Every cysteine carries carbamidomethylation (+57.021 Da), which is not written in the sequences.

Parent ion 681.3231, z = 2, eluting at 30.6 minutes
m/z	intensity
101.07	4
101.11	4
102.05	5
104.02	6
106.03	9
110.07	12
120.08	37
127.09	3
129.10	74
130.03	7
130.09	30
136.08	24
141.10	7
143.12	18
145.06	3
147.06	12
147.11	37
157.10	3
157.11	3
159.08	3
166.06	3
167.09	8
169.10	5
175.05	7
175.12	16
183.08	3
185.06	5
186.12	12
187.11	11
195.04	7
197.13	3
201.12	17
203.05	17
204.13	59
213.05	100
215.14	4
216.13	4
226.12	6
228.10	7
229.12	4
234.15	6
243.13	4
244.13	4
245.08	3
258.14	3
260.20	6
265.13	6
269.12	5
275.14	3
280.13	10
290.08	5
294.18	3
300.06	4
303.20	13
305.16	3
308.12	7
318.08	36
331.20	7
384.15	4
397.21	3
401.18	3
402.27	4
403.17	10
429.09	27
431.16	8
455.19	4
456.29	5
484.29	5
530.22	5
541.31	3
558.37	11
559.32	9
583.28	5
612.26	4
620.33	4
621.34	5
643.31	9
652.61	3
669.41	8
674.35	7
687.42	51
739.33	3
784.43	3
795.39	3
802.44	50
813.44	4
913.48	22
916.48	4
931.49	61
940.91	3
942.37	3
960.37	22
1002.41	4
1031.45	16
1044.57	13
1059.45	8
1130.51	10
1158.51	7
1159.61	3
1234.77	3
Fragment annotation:
101.11	K immonium
102.05	E immonium
129.10	y1-H2O+
130.09	y1-NH3+
147.11	y1+
157.10	int. VG
175.05	a1+
186.12	y2-H2O+
187.11	y2-NH3+
201.12	int. DL-CO
203.05	b1+
204.13	y2+
215.14	int. LE-CO
229.12	int. DL
243.13	int. LE
245.08	int. ED
290.08	a2+
300.06	b2-H2O+
303.20	y3+
318.08	b2+
401.18	int. DER
402.27	y4+
403.17	a3+
431.16	b3+
484.29	int. ERVV
530.22	b8++
558.37	y5+
669.41	y6-H2O+
687.42	y6+
784.43	y7-H2O+
802.44	y7+
913.48	y8-H2O+
931.49	y8+
942.37	b7-H2O+
960.37	b7+
1031.45	a8+
1044.57	y9+
1059.45	b8+
1130.51	a9+
1158.51	b9+
Likeliest peptide: (+42.01)-CDLEDERVVGK, probability 99%
Molecular formula: C55H92N16O22S
Theoretical neutral mass: 1360.6293 Da
Share of listed intensity explained: 57%
Neutral mass: 1360.632 Da
Order taken from the database: none

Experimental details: Biological source: Homo sapiens. The digestion used trypsin. The data were collected using HCD fragmentation.